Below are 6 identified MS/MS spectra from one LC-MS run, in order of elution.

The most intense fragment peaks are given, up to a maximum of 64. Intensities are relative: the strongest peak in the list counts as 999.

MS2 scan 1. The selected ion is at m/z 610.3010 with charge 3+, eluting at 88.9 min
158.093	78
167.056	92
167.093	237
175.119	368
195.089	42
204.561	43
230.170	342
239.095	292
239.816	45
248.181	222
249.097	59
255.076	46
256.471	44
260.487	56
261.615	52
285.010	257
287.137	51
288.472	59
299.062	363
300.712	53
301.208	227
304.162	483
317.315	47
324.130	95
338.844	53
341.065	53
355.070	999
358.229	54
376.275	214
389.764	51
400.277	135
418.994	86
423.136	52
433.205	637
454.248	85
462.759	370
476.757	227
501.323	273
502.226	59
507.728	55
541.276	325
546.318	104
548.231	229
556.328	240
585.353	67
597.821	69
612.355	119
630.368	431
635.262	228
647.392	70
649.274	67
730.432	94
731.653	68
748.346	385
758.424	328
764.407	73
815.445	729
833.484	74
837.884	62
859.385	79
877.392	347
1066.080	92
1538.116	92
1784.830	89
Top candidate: [+229.1629]-AVTEQGHELSN[+0.9840]EER
Conf.: confident, 99%
Matched peaks:
y1-NH3+: 158.093
internal-GH-CO: 167.093
y1+: 175.119
internal-GH: 195.089
cleaved tag: 230.170
y2-NH3+: 287.137
b1+: 301.208
y2+: 304.162
internal-GHE: 324.130
b2+: 400.277
y3+: 433.205
b7++: 476.757
b3+: 501.323
y8++: 507.728
b8++: 541.276
y4+: 548.231
b9++: 597.821
b4-H2O+: 612.355
b4+: 630.368
y5+: 635.262
a5+: 730.432
y6+: 748.346
b5+: 758.424
b6+: 815.445
y7-H2O+: 859.385
y7+: 877.392

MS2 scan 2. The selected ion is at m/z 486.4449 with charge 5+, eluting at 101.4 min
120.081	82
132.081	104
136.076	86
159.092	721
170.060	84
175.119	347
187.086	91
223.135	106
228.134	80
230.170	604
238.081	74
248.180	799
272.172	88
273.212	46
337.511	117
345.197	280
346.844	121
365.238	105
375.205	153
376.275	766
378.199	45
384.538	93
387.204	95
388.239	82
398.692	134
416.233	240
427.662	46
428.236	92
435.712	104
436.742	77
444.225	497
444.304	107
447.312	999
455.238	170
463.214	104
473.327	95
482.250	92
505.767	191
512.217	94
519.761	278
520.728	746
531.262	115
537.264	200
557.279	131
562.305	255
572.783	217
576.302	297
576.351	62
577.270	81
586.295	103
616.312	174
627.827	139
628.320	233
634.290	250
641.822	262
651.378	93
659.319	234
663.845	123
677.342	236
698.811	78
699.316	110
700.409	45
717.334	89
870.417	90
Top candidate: [+229.1629]-DAAEHRELMAWNQAENRR selected as M+2
Conf.: confident, 99%
Matched peaks:
imm(W): 159.092
y1+: 175.119
y3++: 223.135
cleaved tag: 230.170
b1+: 345.197
b7+++: 346.844
y6-H2O++: 378.199
b8+++: 384.538
y6++: 387.204
a2+: 388.239
b2+: 416.233
y3-NH3+: 428.236
y7-NH3++: 435.712
y7++: 444.225
b6++: 455.238
b7++: 519.761
y8++: 537.264
y4-NH3+: 557.279
y9++: 572.783
b8++: 576.302
b4+: 616.312
y5-NH3+: 628.320
b9++: 641.822
b10++: 677.342
y7-NH3+: 870.417

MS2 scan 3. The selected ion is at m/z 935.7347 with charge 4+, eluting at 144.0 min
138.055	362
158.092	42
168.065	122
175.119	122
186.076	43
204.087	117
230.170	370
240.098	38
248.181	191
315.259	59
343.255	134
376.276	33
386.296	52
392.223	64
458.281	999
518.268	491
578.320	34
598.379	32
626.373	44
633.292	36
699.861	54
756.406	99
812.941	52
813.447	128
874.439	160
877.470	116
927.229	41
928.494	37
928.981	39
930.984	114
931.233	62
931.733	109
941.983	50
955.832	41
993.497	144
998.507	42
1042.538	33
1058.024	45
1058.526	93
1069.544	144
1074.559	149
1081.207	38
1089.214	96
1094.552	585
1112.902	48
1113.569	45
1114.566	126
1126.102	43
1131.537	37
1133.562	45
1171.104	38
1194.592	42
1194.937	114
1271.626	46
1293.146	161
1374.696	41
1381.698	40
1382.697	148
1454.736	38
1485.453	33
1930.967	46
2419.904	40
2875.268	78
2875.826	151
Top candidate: [+229.1629]-LDPAQSASRENLLEEQGSIALRQEQIDNQTR selected as M+1
Conf.: confident, 99%
Matched peaks:
y1-NH3+: 158.092
y1+: 175.119
cleaved tag: 230.170
a1+: 315.259
b1+: 343.255
b2+: 458.281
y4+: 518.268
b9++: 578.320
a4+: 598.379
b4+: 626.373
y5+: 633.292
b11++: 699.861
b12++: 756.406
b13++: 812.941
b13++ iso1: 813.447
y7+: 874.439
b14++: 877.470
y16++: 928.981
precursor-H2O++++: 930.984
precursor-NH3++++: 931.233
b15++: 941.983
b24+++: 955.832
y17++: 993.497
b25+++: 998.507
y18++: 1058.024
y18++ iso1: 1058.526
b18-NH3++: 1069.544
b27+++: 1074.559
y29+++: 1094.552
y19++: 1114.566
y9+: 1131.537
y20++: 1171.104
b11-NH3+: 1381.698
y11-H2O+: 1382.697
y12-NH3+: 1454.736

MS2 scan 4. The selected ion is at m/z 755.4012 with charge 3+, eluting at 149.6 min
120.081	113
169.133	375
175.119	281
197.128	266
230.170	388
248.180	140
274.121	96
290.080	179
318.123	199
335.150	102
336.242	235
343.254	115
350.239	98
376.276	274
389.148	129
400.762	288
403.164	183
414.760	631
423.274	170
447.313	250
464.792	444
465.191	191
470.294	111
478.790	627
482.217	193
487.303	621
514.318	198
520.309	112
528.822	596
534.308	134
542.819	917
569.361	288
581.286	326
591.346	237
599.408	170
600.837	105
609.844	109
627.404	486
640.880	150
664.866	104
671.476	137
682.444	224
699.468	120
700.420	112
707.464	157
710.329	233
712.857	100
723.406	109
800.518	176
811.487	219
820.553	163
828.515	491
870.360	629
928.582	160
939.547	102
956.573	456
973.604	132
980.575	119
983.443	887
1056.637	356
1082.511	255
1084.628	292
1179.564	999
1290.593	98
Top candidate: [+229.1629]-RTVIEQQPVLC[+57.0215]EVFC[+57.0215]R selected as M+1
Conf.: confident, 99%
Matched peaks:
imm(F): 120.081
internal-PV-CO: 169.133
y1+: 175.119
internal-PV: 197.128
cleaved tag: 230.170
internal-LC[+57.0215]: 274.121
internal-C[+57.0215]E: 290.080
y2-NH3+: 318.123
y2+: 335.150
b4++: 350.239
internal-C[+57.0215]EV: 389.148
internal-LC[+57.0215]E: 403.164
b5++: 414.760
y3-NH3+: 465.191
b2-NH3+: 470.294
b6++: 478.790
y3+: 482.217
b7-NH3++: 534.308
b7++: 542.819
b3-NH3+: 569.361
y4+: 581.286
b8++: 591.346
b9++: 640.880
a4+: 671.476
b4-NH3+: 682.444
b4+: 699.468
y5+: 710.329
a5+: 800.518
b5-NH3+: 811.487
b5+: 828.515
y6+: 870.360
a6+: 928.582
b6-NH3+: 939.547
b6+: 956.573
y7+: 983.443
a7+: 1056.637
y8+: 1082.511
b7+: 1084.628
y9+: 1179.564
y10-NH3+: 1290.593

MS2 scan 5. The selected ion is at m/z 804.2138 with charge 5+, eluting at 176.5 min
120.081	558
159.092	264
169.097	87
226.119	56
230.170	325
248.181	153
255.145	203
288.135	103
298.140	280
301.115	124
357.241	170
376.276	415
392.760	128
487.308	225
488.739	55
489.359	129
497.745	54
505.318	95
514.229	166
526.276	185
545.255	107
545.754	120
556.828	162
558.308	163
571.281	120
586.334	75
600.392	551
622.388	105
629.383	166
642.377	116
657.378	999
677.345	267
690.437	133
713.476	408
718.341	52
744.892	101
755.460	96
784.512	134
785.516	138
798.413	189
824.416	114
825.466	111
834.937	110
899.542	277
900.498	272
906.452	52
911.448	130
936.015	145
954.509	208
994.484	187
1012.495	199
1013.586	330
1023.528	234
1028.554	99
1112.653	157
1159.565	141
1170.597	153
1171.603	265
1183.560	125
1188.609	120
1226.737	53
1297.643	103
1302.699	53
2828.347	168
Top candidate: [+229.1629]-FGQDFSTFLEAGVEMAGQAPSQEDRAQVVSNLK[+229.1629] selected as M+2
Conf.: probable, 90%
Matched peaks:
imm(F): 120.081
cleaved tag: 230.170
internal-GQD: 301.115
y1+: 376.276
y2+: 489.359
y9++: 622.388
b4+: 677.345
y4+: 690.437
b5+: 824.416
y14++: 900.498
b6+: 911.448
y15++: 936.015
b7-H2O+: 994.484
b7+: 1012.495
y17++: 1028.554
b8+: 1159.565
y9-NH3+: 1226.737

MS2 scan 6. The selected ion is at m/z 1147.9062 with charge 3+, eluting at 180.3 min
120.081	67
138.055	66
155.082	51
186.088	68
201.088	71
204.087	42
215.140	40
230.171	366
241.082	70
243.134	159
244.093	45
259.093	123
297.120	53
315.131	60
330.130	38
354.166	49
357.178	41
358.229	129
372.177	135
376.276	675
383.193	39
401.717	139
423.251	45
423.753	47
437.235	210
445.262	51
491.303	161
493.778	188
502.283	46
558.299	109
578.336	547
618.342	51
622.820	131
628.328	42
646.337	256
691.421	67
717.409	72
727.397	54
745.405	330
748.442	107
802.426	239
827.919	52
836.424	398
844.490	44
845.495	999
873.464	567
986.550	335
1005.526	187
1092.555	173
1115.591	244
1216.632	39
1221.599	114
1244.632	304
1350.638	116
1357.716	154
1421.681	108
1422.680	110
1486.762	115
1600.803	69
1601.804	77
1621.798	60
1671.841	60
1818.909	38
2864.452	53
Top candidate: [+229.1629]-QSGGSVGALEELENAFSLAEESC[+57.0215]PGISDK[+229.1629] selected as M+2
Conf.: confident, 99%
Matched peaks:
imm(F): 120.081
internal-PG: 155.082
internal-NA: 186.088
internal-AE: 201.088
internal-LE-CO: 215.140
cleaved tag: 230.171
internal-EE-H2O: 241.082
internal-LE: 243.134
internal-EN: 244.093
internal-EE: 259.093
internal-ENA-H2O: 297.120
internal-ENA: 315.131
internal-AEE: 330.130
internal-LEE-H2O: 354.166
internal-LEN: 357.178
b1+: 358.229
internal-LEE: 372.177
y1+: 376.276
y6++: 423.251
y6++ iso1: 423.753
b2+: 445.262
y2+: 491.303
b3+: 502.283
y3+: 578.336
a5+: 618.342
b5-H2O+: 628.328
b5+: 646.337
y4+: 691.421
a6+: 717.409
b6-H2O+: 727.397
b6+: 745.405
y5+: 748.442
b7+: 802.426
y6+: 845.495
b8+: 873.464
b9+: 986.550
y7+: 1005.526
y8+: 1092.555
b10+: 1115.591
a11+: 1216.632
y9+: 1221.599
b11+: 1244.632
y10+: 1350.638
b12+: 1357.716
y11+: 1421.681
y11+ iso1: 1422.680
b13+: 1486.762
b14+: 1600.803
b14+ iso1: 1601.804
y13+: 1621.798
b15+: 1671.841
b16+: 1818.909

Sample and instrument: The sample material stems from Homo sapiens. Sample details: material: lung tissue; clinical group: never-smoker lung adenocarcinoma without EGFR or ALK alteration; extract: tryptic peptides, high-pH reversed-phase fraction, global proteome; fraction: 22. Enzyme used for proteolysis: trypsin. Spectra were recorded on Q Exactive using HCD fragmentation.